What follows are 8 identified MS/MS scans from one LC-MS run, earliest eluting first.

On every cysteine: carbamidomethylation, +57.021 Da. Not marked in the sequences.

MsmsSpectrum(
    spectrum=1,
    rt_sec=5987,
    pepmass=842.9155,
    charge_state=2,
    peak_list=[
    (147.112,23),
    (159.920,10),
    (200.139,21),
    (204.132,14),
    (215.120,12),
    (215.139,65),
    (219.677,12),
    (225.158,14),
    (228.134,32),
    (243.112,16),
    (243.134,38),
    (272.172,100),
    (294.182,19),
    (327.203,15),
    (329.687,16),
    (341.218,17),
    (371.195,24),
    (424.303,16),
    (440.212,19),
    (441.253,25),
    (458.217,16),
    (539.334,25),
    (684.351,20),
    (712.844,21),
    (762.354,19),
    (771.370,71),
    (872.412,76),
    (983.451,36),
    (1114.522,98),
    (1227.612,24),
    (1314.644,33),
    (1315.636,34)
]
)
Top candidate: LEQSLNQTSQDFFK
Est. probability: 99%
Close rivals: none found
Calculated monoisotopic mass: 1683.8104 Da; Mass error: +3.6 ppm; From protein: Histidine--tRNA ligase (hisS, P60913)
Fragment ions: 147.112 [y1+] | 294.182 [y2+] | 441.253 [y3+] | 771.370 [y6+] | 872.412 [y7+] | 1114.522 [y9+] | 1227.612 [y10+] | 1314.644 [y11+] | 243.134 [b2+] | 371.195 [b3+] | 458.217 [b4+] | 983.451 [y8-NH3+] | 712.844 [y12-H2O++] | 440.212 [b4-H2O+] | 215.139 [a2+] | 200.139 [int. LN-CO] | 228.134 [int. LN] | 243.112 [int. NQ] | 1315.636 [y11+ 13C]

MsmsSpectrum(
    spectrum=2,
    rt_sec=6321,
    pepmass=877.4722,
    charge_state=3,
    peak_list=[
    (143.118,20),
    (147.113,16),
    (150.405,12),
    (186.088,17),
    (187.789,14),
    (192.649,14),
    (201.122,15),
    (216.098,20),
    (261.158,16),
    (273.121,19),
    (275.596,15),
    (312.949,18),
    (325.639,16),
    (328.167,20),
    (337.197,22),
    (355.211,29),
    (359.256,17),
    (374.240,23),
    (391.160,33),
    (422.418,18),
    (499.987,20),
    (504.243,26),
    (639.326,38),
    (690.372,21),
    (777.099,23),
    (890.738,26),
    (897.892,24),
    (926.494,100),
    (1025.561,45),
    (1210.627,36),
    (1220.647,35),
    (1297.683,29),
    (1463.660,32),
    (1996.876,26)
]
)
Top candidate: IM[Oxidation]IHQPLLSGGGLSGQVTDIEIHAK
Est. probability: 90%
Close rivals: none found
Calculated monoisotopic mass: 2629.3898 Da; Mass error: +1.9 ppm; From protein: ATP-dependent Clp protease proteolytic subunit (clpP, Q6MH11)
Fragment ions: 147.113 [y1+] | 355.211 [y3+] | 926.494 [y8+] | 1025.561 [y9+] | 1210.627 [y11+] | 1297.683 [y12+] | 639.326 [b5+] | 1220.647 [b12+] | 201.122 [y2-NH3+] | 337.197 [y3-H2O+] | 186.088 [int. GQ] | 273.121 [int. SGQ]

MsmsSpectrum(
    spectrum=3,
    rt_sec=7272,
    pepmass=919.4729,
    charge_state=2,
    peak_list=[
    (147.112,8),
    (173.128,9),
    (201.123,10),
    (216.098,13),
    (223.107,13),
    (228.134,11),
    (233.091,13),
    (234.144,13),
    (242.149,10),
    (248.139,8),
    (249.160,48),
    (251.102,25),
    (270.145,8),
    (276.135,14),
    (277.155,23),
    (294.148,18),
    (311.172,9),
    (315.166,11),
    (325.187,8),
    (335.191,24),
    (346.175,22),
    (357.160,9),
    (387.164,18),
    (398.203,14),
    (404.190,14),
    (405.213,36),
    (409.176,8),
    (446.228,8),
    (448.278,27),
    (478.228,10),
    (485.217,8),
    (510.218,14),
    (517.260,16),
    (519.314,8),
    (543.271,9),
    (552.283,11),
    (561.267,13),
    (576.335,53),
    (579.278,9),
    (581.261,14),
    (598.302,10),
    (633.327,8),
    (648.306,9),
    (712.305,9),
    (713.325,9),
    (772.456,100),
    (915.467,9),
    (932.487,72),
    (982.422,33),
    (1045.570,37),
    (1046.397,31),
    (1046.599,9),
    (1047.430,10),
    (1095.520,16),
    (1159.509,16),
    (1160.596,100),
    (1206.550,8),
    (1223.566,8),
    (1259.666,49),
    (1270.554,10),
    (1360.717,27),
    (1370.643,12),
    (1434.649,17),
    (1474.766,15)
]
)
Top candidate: YSLNTVDICPVGALTSK
Est. probability: 99%
Close rivals: none found
Calculated monoisotopic mass: 1836.9292 Da; Mass error: +1.1 ppm
Fragment ions: 147.112 [y1+] | 234.144 [y2+] | 335.191 [y3+] | 448.278 [y4+] | 519.314 [y5+] | 576.335 [y6+] | 772.456 [y8+] | 932.487 [y9+] | 1045.570 [y10+] | 1160.596 [y11+] | 1259.666 [y12+] | 1360.717 [y13+] | 1474.766 [y14+] | 251.102 [b2+] | 478.228 [b4+] | 579.278 [b5+] | 915.467 [y9-NH3+] | 233.091 [b2-H2O+] | 346.175 [b3-H2O+] | 561.267 [b5-H2O+] | 223.107 [a2+] | 173.128 [int. SL-CO] | 201.123 [int. SL] | 216.098 [int. NT] | 228.134 [int. LN] | 242.149 [int. GAL] | 315.166 [int. SLN] | 325.187 [int. PVGA] | 357.160 [int. CPV]
Further peaks fit a co-eluting peptide: YIQFQIGNYMATDM[Oxidation]K (2+, m/z 919.93): 277.155 [b2+] | 294.148 [y2+] | 405.213 [b3+] | 409.176 [y3+] | 510.218 [y4+] | 552.283 [b4+] | 581.261 [y5+] | 1159.509 [y10+]

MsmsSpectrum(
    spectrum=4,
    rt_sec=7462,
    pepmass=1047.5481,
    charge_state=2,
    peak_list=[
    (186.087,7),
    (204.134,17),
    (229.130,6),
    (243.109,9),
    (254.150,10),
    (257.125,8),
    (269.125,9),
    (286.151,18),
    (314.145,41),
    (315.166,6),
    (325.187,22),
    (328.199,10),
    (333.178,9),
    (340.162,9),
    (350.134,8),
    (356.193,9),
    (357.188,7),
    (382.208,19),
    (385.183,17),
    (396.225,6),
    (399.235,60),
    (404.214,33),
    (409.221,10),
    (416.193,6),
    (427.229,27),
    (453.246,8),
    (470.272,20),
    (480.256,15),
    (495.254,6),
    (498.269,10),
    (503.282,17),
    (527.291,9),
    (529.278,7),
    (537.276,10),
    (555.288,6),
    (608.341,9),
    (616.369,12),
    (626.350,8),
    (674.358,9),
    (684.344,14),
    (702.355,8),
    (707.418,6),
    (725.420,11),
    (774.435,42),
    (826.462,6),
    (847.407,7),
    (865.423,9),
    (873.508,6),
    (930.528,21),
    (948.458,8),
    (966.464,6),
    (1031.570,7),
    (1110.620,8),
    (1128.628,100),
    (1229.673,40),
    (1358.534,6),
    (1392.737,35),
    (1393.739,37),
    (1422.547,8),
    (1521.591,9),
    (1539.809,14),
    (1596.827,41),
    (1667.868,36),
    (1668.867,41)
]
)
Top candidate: AGGAGIAGFYTPTGVGTLVAEGK
Est. probability: 99%
Close rivals: none found
Calculated monoisotopic mass: 2093.0793 Da; Mass error: +1.1 ppm
Fragment ions: 204.134 [y2+] | 333.178 [y3+] | 404.214 [y4+] | 503.282 [y5+] | 616.369 [y6+] | 774.435 [y8+] | 873.508 [y9+] | 930.528 [y10+] | 1031.570 [y11+] | 1128.628 [y12+] | 1229.673 [y13+] | 1392.737 [y14+] | 1539.809 [y15+] | 1596.827 [y16+] | 1667.868 [y17+] | 186.087 [b3+] | 257.125 [b4+] | 314.145 [b5+] | 427.229 [b6+] | 498.269 [b7+] | 555.288 [b8+] | 702.355 [b9+] | 865.423 [b10+] | 966.464 [b11+] | 315.166 [y3-H2O+] | 1110.620 [y12-H2O+] | 409.221 [b6-H2O+] | 480.256 [b7-H2O+] | 537.276 [b8-H2O+] | 684.344 [b9-H2O+] | 847.407 [b10-H2O+] | 948.458 [b11-H2O+] | 229.130 [a4+] | 286.151 [a5+] | 399.235 [a6+] | 470.272 [a7+] | 527.291 [a8+] | 674.358 [a9+] | 243.109 [int. GGAG] | 1393.739 [y14+ 13C] | 1668.867 [y17+ 13C]

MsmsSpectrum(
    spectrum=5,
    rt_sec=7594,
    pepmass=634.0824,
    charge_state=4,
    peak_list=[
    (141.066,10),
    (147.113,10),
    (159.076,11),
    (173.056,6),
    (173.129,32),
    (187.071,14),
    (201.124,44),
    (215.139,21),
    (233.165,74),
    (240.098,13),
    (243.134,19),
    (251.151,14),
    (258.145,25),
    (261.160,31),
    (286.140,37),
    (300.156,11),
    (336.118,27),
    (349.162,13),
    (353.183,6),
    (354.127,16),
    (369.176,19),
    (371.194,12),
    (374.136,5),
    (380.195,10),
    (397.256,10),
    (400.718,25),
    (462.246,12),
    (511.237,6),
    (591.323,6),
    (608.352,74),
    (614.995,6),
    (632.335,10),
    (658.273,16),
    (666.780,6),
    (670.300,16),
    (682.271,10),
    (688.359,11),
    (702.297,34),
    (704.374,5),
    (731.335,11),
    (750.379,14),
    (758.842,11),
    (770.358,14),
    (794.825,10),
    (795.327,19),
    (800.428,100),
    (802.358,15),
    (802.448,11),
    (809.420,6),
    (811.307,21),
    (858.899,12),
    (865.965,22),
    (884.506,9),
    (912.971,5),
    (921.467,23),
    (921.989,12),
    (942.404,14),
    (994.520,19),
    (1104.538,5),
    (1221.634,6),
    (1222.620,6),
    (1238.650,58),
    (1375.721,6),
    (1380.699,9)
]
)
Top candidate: DGIFLEQLELHPEQYLPNHLK
Est. probability: 99%
Close rivals: none found
Calculated monoisotopic mass: 2532.3013 Da; Mass error: -0.3 ppm
Fragment ions: 147.113 [y1+] | 397.256 [y3+] | 608.352 [y5+] | 884.506 [y7+] | 1238.650 [y10+] | 1375.721 [y11+] | 688.359 [y11++] | 809.420 [y13++] | 865.965 [y14++] | 994.520 [y16++] | 173.056 [b2+] | 286.140 [b3+] | 591.323 [y5-NH3+] | 1221.634 [y10-NH3+] | 258.145 [a3+] | 349.162 [int. PNH] | 353.183 [int. LEQ-H2O] | 371.194 [int. LEQ] | 380.195 [int. ELH] | 462.246 [int. LPNH]
Further peaks fit a co-eluting peptide: ADLSIAENFFHM[Oxidation]CFGK (3+, m/z 634.96): 187.071 [b2+] | 300.156 [b3+] | 511.237 [y4+] | 658.273 [y5+] | 795.327 [y6+]

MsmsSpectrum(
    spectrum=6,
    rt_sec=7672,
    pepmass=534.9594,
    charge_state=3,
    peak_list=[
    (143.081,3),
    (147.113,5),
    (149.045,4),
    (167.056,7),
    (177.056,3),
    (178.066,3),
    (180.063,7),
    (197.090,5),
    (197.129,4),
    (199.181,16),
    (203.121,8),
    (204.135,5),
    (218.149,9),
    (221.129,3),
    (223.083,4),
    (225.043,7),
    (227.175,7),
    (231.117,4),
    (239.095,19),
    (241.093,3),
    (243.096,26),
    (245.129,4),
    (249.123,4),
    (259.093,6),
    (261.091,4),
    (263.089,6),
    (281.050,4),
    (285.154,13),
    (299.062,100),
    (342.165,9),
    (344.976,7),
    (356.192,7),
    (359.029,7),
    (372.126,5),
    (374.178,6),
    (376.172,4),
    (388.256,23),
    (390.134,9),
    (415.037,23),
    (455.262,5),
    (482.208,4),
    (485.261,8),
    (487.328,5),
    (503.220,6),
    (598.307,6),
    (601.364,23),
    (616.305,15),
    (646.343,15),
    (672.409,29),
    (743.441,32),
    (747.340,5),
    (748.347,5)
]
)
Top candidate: LIEEMMLAANVAVAK
Est. probability: 99%
Close rivals: none found
Calculated monoisotopic mass: 1601.8521 Da; Mass error: +2.7 ppm; From protein: Ribonuclease R (rnr, A0A1Z3NC29)
Fragment ions: 147.113 [y1+] | 218.149 [y2+] | 388.256 [y4+] | 487.328 [y5+] | 601.364 [y6+] | 672.409 [y7+] | 743.441 [y8+] | 227.175 [b2+] | 485.261 [b4+] | 616.305 [b5+] | 747.340 [b6+] | 199.181 [a2+] | 285.154 [int. ANV] | 356.192 [int. AANV] | 372.126 [int. EEM-H2O] | 376.172 [int. MML] | 390.134 [int. EEM] | 503.220 [int. IEEM]

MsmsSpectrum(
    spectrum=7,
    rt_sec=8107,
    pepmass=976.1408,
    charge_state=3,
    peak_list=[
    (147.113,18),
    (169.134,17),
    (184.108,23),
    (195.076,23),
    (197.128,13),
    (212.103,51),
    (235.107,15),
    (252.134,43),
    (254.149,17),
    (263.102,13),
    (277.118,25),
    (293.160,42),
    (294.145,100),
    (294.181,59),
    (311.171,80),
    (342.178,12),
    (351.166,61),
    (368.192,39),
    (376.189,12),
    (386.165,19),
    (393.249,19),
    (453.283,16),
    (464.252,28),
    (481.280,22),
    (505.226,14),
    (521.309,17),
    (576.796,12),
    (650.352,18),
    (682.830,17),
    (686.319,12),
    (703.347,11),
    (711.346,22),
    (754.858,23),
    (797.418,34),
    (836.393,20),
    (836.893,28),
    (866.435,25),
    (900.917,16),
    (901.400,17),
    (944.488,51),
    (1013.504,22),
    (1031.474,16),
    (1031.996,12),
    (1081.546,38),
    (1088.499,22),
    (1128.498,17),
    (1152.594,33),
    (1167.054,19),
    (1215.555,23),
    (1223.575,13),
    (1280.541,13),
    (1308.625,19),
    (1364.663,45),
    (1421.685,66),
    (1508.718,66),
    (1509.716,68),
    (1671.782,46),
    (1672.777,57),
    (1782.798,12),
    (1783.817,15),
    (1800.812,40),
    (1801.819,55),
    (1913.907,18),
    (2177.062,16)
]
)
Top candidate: NPVGLNGVDFIEYSGPDAHFFEQVFK
Est. probability: 99%
Close rivals: none found
Calculated monoisotopic mass: 2925.3974 Da; Mass error: +1.1 ppm; From protein: 4-hydroxyphenylpyruvate dioxygenase (B9G79_01780, A0A1Z3N4I5)
Fragment ions: 147.113 [y1+] | 294.181 [y2+] | 393.249 [y3+] | 197.128 [y3++] | 521.309 [y4+] | 650.352 [y5+] | 797.418 [y6+] | 944.488 [y7+] | 1081.546 [y8+] | 1152.594 [y9+] | 576.796 [y9++] | 1364.663 [y11+] | 682.830 [y11++] | 1421.685 [y12+] | 711.346 [y12++] | 1508.718 [y13+] | 754.858 [y13++] | 1671.782 [y14+] | 836.393 [y14++] | 1800.812 [y15+] | 900.917 [y15++] | 1913.907 [y16+] | 1088.499 [y18++] | 1223.575 [y21++] | 1308.625 [y23++] | 212.103 [b2+] | 311.171 [b3+] | 368.192 [b4+] | 481.280 [b5+] | 866.435 [b9+] | 1013.504 [b10+] | 1782.798 [y15-H2O+] | 195.076 [b2-NH3+] | 293.160 [b3-H2O+] | 294.145 [b3-NH3+] | 351.166 [b4-NH3+] | 464.252 [b5-NH3+] | 184.108 [a2+] | 453.283 [a5+] | 235.107 [int. DF-CO] | 254.149 [int. PVG] | 263.102 [int. DF] | 277.118 [int. FE] | 342.178 [int. GLNG] | 376.189 [int. DFI] | 386.165 [int. NGVD] | 505.226 [int. DFIE] | 836.893 [y14++ 13C] | 1509.716 [y13+ 13C] | 1672.777 [y14+ 13C] | 1801.819 [y15+ 13C]

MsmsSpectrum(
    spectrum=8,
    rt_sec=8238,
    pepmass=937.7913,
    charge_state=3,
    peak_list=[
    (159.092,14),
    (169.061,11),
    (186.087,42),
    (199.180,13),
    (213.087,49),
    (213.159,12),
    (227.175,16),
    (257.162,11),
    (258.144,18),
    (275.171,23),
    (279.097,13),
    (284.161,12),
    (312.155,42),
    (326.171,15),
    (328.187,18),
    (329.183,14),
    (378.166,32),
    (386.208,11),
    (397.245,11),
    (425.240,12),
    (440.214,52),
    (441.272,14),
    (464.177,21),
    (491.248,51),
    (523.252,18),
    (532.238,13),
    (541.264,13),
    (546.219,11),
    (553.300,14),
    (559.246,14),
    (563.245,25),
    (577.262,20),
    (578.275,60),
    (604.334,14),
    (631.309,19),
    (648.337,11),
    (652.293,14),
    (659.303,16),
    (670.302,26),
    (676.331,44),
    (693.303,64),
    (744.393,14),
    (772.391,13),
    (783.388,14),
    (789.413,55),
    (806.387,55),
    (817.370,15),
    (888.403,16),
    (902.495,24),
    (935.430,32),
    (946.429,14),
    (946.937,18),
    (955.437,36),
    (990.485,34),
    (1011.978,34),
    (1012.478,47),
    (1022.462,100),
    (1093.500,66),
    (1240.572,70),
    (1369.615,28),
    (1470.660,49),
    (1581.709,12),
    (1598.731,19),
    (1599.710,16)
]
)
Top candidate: GQYDVLILPDVQTEFASELDSSEQK
Est. probability: 99%
Close rivals: none found
Calculated monoisotopic mass: 2810.3498 Da; Mass error: +0.8 ppm; From protein: Transcriptional regulator (LysR family) (lysR, Q6MNZ2)
Fragment ions: 275.171 [y2+] | 491.248 [y4+] | 578.275 [y5+] | 693.303 [y6+] | 806.387 [y7+] | 935.430 [y8+] | 1022.462 [y9+] | 1093.500 [y10+] | 1240.572 [y11+] | 1369.615 [y12+] | 1470.660 [y13+] | 1598.731 [y14+] | 955.437 [y17++] | 1011.978 [y18++] | 186.087 [b2+] | 464.177 [b4+] | 563.245 [b5+] | 676.331 [b6+] | 789.413 [b7+] | 902.495 [b8+] | 257.162 [y2-H2O+] | 258.144 [y2-NH3+] | 946.429 [y17-H2O++] | 169.061 [b2-NH3+] | 546.219 [b5-NH3+] | 659.303 [b6-NH3+] | 772.391 [b7-NH3+] | 648.337 [a6+] | 199.180 [int. LI-CO] | 213.087 [int. PD] | 213.159 [int. VL] | 227.175 [int. LI] | 279.097 [int. YD] | 312.155 [int. PDV] | 326.171 [int. LPD] | 328.187 [int. DVL] | 329.183 [int. VQT] | 378.166 [int. YDV] | 425.240 [int. LPDV] | 440.214 [int. PDVQ] | 441.272 [int. DVLI] | 541.264 [int. PDVQT] | 670.302 [int. PDVQTE] | 946.937 [y17-H2O++ 13C] | 1012.478 [y18++ 13C]

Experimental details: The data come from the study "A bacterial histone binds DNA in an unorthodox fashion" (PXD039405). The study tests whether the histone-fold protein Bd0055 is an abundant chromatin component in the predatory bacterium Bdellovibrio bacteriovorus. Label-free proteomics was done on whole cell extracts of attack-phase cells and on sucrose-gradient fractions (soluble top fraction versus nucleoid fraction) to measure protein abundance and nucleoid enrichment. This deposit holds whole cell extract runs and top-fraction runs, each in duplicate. Sample conditions: organism: Bdellovibrio bacteriovorus; material: cells; extract: whole cell extract; method: Q Exactive, HCD, 120 min gradient. Proteins were proteolysed with trypsin. Which fragmentation method? HCD.